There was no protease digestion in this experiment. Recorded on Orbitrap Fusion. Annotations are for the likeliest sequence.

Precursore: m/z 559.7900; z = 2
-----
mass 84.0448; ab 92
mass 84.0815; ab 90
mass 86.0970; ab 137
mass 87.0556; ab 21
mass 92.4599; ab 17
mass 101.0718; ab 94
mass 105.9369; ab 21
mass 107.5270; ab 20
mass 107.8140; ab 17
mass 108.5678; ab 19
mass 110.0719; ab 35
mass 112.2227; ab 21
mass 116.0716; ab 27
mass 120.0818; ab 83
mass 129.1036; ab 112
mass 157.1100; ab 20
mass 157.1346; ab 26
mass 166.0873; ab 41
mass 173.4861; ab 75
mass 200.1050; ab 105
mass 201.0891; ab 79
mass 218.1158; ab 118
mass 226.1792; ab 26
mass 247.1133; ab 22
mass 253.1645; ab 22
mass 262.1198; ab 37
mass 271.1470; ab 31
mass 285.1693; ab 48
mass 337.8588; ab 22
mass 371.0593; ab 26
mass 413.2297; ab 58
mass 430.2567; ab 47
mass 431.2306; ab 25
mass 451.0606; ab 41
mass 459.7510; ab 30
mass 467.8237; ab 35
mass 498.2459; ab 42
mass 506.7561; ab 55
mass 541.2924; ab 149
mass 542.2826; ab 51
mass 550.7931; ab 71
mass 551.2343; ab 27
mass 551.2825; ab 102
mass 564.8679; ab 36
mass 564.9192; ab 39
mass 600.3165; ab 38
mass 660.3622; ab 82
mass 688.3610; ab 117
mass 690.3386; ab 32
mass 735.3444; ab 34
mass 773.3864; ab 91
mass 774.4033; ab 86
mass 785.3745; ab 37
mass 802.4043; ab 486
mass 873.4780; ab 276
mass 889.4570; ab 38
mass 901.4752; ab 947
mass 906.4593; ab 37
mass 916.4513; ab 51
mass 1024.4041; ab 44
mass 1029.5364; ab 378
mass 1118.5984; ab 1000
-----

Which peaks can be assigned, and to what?
immonium Q-NH3: 84.0448
immonium N: 87.0556
immonium Q: 101.0718
immonium F: 120.0818
y2-H2O: 200.1050
y2-NH3: 201.0891
y2: 218.1158
int. FN: 262.1198
b4 2+: 271.1470
b2: 285.1693
b3: 413.2297
y4: 431.2306
b8-NH3 2+: 506.7561
b4: 541.2924
parent-H2O 2+: 550.7931
parent-NH3 2+: 551.2825
a5: 660.3622
b5: 688.3610
b6-NH3: 785.3745
b6: 802.4043
a7: 873.4780
b7: 901.4752
b8: 1029.5364

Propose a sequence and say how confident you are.
RQQQFNVQA, probability 99%

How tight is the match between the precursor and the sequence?
Calc. m/z 559.7887, error +2.3 ppm.

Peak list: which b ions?
b2, b3, b4, b5, b6, b7 and b8.

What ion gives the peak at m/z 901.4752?
The peak at m/z 901.4752 belongs to b7, i.e. the first 7 residues (RQQQFNV), charge 1+.